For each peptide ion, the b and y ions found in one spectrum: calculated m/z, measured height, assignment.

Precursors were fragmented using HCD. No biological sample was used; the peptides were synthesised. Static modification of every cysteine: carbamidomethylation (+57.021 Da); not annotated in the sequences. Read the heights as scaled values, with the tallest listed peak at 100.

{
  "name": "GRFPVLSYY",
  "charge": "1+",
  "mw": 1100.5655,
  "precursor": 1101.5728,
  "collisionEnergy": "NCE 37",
  "mass": [182.081, 214.130, 345.145, 361.198, 432.177, 458.251, 545.261, 557.319, 670.404, 741.382, 757.436, 888.450, 920.499, 1044.551],
  "rel": [4, 100, 21, 29, 3, 4, 3, 11, 7, 7, 7, 3, 7, 1],
  "ion": ["y1", "b2", "y2", "b3", "y3", "b4", "y4", "b5", "b6", "y6", "b7", "y7", "b8", "y8"]
}

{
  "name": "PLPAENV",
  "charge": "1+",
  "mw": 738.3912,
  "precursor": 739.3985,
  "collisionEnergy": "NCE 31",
  "mass": [211.144, 232.129, 361.172, 379.234, 432.209, 508.277, 529.262, 642.346],
  "rel": [12, 5, 8, 8, 6, 9, 100, 7],
  "ion": ["b2", "y2", "y3", "b4", "y4", "b5", "y5", "y6"]
}

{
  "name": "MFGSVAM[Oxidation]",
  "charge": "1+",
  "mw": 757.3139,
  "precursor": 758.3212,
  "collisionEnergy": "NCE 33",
  "mass": [166.053, 237.090, 279.116, 336.138, 423.170, 522.238, 627.281],
  "rel": [49, 100, 44, 21, 28, 4, 4],
  "ion": ["y1", "y2", "b2", "b3", "b4", "b5", "y6"]
}